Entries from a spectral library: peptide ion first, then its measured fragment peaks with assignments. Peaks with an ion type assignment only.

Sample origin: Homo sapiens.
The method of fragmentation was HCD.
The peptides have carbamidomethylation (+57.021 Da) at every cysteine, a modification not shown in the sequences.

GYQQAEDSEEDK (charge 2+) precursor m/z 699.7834
101.07: 62 <imm. Q>
129.10: 20 <y1-18>
136.08: 52 <imm. Y>
147.11: 9 <y1>
193.10: 92 <a2>
221.09: 35 <b2>
257.12: 17 <int(QQ)>
262.14: 19 <y2>
349.15: 21 <b3>
391.18: 6 <y3>
580.74: 50 <y10-18^2+>
607.27: 33 <y5>
722.28: 43 <y6>
833.32: 7 <y7-18>
834.30: 6 <y7-17>
851.33: 37 <y7>
904.34: 7 <y8-18>
922.36: 100 <y8>
1032.41: 9 <y9-18>
1033.40: 40 <y9-17>
1050.43: 49 <y9>
1161.44: 21 <y10-17>
1178.46: 8 <y10>
Estimated confidence: fairly confident, 90%

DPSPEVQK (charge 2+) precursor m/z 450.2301
129.10: 16 <y1-18>
130.09: 8 <y1-17>
147.11: 18 <y1>
185.09: 64 <a2>
195.08: 8 <b2-18>
213.09: 33 <b2>
227.10: 12 <int(PE)>
257.16: 11 <y2-18>
258.15: 19 <y2-17>
275.17: 18 <y2>
282.11: 12 <b3-18>
296.13: 5 <int(SPE-18)>
300.12: 28 <b3>
300.67: 24 <y5^2+>
314.14: 8 <int(SPE)>
326.17: 10 <int(PEV)>
335.18: 13 <y6-18^2+>
344.19: 8 <y6^2+>
374.24: 22 <y3>
392.72: 23 <y7^2+>
413.21: 6 <int(SPEV)>
454.23: 10 <int(PEVQ)>
503.29: 15 <y4>
600.34: 100 <y5>
669.36: 10 <y6-18>
687.37: 65 <y6>
Estimated confidence: confident, 99%

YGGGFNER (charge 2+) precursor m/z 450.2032
120.08: 3 <imm. F>
136.08: 100 <imm. Y>
175.12: 9 <y1>
193.10: 9 <a2>
221.09: 11 <b2>
304.16: 3 <y2>
418.21: 8 <y3>
441.69: 5 <parent-17^2+>
565.28: 3 <y4>
622.30: 9 <y5>
679.32: 40 <y6>
719.32: 2 <y7-17>
736.34: 79 <y7>
Estimated confidence: fairly confident, 90%

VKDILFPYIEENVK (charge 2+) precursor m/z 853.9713
129.10: 45 <y1-18>
147.11: 5 <y1>
228.17: 15 <b2>
229.12: 7 <int(DI)>
261.12: 5 <int(PY)>
342.20: 12 <int(DIL)>
343.20: 22 <b3>
357.21: 9 <int(KDI)>
360.22: 5 <y3>
428.29: 7 <a4>
456.28: 12 <b4>
470.30: 10 <int(KDIL)>
489.27: 13 <y4>
503.25: 5 <int(PYIE)>
541.37: 8 <a5>
569.36: 14 <b5>
688.44: 8 <a6>
716.43: 19 <b6>
731.39: 6 <y6>
746.33: 6 <int(PYIEEN)>
991.51: 100 <y8>
1138.58: 57 <y9>
1251.66: 34 <y10>
1479.77: 18 <y12>
Estimated confidence: confident, 99%